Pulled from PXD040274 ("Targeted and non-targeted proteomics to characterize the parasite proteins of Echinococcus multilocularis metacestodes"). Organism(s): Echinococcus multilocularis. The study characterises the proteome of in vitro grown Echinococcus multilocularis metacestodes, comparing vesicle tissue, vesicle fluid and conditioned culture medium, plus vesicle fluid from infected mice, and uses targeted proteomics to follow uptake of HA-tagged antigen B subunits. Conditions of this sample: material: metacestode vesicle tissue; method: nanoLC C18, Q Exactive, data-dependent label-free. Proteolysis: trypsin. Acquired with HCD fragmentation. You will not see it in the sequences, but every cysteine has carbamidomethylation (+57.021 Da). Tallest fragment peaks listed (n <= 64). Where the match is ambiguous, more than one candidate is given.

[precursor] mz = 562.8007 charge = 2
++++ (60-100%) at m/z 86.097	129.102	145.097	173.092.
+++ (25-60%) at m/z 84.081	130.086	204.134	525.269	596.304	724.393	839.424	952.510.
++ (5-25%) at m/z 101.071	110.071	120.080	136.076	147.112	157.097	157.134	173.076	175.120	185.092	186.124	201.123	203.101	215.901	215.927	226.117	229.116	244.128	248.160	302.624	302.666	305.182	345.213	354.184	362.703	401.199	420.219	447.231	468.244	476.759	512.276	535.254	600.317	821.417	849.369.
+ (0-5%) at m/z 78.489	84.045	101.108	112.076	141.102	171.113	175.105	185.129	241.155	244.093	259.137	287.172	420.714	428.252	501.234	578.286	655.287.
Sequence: TAIDKAGYTGK 99%
Modifications: none | Elemental formula: C49H81N13O17 | Mass error: -0.4 ppm | Backbone bonds with an ion: 10 of 10 | Protein: Enolase (EmuJ_000514200, A0A068Y6F2) | Location: 229-239 | Organism: Echinococcus multilocularis | Neutral mass: 1123.587 Da | Order not fixed by the main ion series: none
Fragment matches: 84.081 [imm K-NH3]; 86.097 [imm L/I]; 101.108 [imm K]; 129.102 [y1-H2O]; 130.086 [y1-NH3]; 136.076 [imm Y]; 145.097 [a2]; 147.112 [y1]; 157.134 [int(AI-CO)]; 173.092 [b2]; 185.129 [int(AI)]; 186.124 [y2-H2O]; 201.123 [int(ID-CO)]; 204.134 [y2]; 229.116 [int(ID)]; 244.128 [int(DK)]; 287.172 [y3-H2O]; 305.182 [y3]; 362.703 [y7++]; 401.199 [b4]; 420.219 [y8++]; 428.252 [int(AIDK)]; 468.244 [y4]; 476.759 [y9++]; 512.276 [y10++]; 525.269 [y5]; 596.304 [y6]; 724.393 [y7]; 821.417 [y8-H2O]; 839.424 [y8]; 952.510 [y9]